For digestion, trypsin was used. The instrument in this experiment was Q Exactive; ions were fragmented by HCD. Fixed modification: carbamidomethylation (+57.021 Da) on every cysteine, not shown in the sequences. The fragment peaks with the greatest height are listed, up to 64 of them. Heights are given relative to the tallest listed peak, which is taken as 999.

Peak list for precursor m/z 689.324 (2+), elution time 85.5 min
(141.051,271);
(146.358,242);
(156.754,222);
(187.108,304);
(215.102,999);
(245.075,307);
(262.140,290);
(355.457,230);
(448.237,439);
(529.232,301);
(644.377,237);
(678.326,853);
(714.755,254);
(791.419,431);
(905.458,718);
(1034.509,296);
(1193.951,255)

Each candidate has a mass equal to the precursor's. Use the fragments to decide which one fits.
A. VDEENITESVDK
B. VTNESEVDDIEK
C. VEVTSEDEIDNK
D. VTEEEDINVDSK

A, sequence VDEENITESVDK.

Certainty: confident
Marked peaks:
215.10 → b(2)
678.33 → y(6)
905.46 → y(8)
448.24 → y(4)
791.42 → y(7)
245.08 → internal DE
187.11 → a(2)
1034.51 → y(9)
262.14 → y(2)